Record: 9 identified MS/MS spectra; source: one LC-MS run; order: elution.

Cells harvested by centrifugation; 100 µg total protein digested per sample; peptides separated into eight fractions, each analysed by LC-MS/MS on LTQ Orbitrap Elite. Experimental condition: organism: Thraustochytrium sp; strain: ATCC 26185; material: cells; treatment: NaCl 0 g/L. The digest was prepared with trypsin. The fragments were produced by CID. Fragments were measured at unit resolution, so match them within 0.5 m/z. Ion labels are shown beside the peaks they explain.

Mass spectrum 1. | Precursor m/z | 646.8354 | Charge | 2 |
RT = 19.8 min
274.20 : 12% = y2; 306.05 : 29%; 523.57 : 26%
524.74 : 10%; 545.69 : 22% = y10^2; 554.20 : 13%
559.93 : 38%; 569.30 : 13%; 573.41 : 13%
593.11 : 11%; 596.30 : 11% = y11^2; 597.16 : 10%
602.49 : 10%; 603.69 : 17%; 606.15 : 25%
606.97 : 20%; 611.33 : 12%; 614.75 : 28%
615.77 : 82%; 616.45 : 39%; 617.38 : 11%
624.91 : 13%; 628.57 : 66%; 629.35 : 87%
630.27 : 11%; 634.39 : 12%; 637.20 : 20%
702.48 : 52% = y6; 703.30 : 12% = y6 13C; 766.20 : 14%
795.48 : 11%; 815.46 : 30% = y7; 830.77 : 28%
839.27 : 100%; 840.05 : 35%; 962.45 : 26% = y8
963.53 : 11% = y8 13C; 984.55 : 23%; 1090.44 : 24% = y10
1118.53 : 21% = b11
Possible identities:
1) TTGAM(+15.99)LSNQVVR (0.99)
Mods: oxidation on M5
Precursor error: +0.6 ppm
Measured neutral mass: 1291.656 Da

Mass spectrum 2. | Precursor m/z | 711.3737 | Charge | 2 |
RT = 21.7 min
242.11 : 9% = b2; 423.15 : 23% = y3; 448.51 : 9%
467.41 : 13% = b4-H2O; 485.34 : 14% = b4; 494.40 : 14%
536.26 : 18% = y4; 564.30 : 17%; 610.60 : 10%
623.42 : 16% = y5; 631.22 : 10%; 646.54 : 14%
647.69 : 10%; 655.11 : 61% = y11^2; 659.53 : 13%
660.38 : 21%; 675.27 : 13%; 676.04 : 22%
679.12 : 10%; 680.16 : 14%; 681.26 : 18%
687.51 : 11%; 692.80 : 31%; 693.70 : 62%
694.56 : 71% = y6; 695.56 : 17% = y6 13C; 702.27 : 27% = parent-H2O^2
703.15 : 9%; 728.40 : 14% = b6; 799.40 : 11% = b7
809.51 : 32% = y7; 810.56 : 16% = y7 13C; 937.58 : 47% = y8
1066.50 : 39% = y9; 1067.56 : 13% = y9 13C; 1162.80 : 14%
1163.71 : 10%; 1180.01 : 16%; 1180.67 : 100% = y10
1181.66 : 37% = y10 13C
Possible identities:
1) IKNEQDASLTFR (0.99)
Mods: none
Precursor error: +1.3 ppm
Measured neutral mass: 1420.733 Da

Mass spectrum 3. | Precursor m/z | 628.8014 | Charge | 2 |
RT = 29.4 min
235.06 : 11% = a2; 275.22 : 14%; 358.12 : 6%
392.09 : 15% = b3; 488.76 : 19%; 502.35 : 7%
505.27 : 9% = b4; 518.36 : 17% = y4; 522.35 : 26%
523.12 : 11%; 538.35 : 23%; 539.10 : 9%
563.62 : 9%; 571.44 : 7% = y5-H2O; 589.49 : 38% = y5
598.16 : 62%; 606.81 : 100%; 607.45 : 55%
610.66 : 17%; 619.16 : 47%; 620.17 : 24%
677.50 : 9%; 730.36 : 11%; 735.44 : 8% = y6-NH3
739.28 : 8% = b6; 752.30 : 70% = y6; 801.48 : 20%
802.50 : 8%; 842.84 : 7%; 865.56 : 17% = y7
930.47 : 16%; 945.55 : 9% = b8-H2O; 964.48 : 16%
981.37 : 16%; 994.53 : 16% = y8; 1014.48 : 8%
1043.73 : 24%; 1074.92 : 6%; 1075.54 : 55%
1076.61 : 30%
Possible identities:
1) FDEIYASHFK (0.99)
Mods: none
Precursor error: +0.7 ppm
Measured neutral mass: 1255.588 Da

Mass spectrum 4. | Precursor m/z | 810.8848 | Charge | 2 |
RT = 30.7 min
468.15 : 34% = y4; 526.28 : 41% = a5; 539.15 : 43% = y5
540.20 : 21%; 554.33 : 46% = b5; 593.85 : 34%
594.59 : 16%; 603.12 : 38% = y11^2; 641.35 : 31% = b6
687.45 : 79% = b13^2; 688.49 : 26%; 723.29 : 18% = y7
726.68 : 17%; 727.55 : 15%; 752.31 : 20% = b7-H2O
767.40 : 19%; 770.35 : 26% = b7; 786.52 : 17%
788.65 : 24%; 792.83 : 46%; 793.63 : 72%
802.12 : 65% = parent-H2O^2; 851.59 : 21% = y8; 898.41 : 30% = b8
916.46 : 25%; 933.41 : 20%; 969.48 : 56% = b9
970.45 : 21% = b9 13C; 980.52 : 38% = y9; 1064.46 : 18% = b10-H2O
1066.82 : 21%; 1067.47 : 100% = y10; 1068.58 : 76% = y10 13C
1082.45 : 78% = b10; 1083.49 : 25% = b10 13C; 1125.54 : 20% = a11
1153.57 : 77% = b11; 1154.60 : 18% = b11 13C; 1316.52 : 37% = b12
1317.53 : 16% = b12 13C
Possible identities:
1) (-17.03)-QGTFHSEQAIAYGTK (0.99)
Mods: cyclisation to pyroglutamate on the N-terminus
Precursor error: -1.8 ppm
Measured neutral mass: 1619.755 Da

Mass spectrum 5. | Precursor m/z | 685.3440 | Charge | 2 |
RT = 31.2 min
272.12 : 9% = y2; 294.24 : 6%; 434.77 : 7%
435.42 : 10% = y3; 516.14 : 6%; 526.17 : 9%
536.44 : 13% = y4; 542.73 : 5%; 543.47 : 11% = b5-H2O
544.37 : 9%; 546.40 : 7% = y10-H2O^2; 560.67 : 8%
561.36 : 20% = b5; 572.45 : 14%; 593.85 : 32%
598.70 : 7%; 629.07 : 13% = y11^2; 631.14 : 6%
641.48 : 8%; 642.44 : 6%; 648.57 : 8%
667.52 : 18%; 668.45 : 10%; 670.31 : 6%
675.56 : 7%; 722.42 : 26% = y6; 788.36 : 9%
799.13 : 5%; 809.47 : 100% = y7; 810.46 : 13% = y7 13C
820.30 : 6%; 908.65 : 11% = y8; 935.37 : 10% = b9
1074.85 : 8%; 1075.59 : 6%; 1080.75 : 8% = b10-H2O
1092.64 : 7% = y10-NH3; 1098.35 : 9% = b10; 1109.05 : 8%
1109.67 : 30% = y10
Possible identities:
1) LFSNVSGETYPR (0.99)
Mods: none
Precursor error: +4.4 ppm
Measured neutral mass: 1368.673 Da

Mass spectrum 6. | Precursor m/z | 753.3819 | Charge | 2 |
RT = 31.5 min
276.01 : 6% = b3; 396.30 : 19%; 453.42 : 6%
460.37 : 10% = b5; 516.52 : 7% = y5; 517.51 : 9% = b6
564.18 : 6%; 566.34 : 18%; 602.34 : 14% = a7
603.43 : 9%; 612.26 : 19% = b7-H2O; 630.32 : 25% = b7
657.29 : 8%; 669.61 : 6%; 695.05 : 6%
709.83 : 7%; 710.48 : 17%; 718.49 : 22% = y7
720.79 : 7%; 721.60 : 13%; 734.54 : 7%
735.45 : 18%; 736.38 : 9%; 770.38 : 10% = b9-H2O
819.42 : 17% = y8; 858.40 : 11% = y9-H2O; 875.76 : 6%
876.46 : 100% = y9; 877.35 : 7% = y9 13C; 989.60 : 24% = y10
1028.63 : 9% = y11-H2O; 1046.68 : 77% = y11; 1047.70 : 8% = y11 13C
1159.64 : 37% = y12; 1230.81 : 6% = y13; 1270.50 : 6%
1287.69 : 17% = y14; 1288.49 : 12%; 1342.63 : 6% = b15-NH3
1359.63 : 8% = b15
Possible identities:
1) AM(+15.99)GALGLGTDSANLAK (0.99)
Mods: oxidation on M2
Precursor error: -4.2 ppm
Measured neutral mass: 1504.749 Da

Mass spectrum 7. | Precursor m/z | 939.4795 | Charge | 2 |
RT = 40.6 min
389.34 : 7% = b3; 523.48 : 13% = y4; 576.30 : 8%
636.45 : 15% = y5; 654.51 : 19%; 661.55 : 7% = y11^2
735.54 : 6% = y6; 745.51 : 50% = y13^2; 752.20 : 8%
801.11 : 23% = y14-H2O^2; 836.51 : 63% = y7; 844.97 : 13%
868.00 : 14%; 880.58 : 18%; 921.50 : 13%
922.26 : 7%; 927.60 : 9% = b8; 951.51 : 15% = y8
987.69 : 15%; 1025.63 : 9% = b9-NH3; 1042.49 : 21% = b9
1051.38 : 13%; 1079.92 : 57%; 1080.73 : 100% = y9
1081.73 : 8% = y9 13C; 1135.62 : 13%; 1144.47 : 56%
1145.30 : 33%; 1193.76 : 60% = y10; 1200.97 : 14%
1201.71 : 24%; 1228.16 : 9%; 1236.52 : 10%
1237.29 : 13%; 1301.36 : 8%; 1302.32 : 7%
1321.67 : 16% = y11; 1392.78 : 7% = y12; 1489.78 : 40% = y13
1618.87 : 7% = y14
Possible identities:
1) C(+57.02)VEPAKLEDTVLGQYR (0.99)
Mods: carbamidomethylation on C1
Precursor error: +4.9 ppm
Measured neutral mass: 1876.944 Da

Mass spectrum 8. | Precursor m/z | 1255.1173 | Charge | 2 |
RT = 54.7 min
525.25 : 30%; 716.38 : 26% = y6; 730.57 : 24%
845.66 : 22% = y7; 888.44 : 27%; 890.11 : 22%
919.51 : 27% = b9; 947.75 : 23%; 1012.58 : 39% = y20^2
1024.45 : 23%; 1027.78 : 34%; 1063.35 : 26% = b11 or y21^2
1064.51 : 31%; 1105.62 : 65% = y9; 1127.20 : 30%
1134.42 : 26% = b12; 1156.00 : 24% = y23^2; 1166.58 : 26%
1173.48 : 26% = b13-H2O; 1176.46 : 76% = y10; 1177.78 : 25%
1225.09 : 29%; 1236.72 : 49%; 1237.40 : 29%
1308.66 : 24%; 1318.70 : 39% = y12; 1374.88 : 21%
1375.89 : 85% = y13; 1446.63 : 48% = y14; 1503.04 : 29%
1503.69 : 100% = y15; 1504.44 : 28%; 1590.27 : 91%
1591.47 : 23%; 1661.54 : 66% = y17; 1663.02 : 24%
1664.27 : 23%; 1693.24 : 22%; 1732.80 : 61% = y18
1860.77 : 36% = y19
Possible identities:
1) VVVSTYQAASGAGAAAMEELEQQAK (0.99)
Mods: none
Precursor error: +1.4 ppm
Measured neutral mass: 2508.220 Da

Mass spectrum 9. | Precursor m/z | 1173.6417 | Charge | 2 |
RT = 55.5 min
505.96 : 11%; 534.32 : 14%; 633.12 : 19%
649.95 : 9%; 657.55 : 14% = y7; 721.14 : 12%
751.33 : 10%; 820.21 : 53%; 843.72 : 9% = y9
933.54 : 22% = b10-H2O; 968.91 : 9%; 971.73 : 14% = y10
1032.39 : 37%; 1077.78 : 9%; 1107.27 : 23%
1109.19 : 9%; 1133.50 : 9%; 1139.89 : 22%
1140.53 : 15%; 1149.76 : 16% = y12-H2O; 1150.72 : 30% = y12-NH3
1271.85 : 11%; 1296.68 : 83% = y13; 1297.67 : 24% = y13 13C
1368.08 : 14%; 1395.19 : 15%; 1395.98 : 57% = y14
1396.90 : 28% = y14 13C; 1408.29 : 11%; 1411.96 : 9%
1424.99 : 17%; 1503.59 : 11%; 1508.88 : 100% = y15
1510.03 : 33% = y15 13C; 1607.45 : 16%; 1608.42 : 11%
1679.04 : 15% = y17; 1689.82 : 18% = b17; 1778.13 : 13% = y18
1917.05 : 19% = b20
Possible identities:
1) SIGPDVVAVIVEPVQGEGGISPAR (0.90)
Mods: none
Precursor error: +4.2 ppm
Measured neutral mass: 2345.269 Da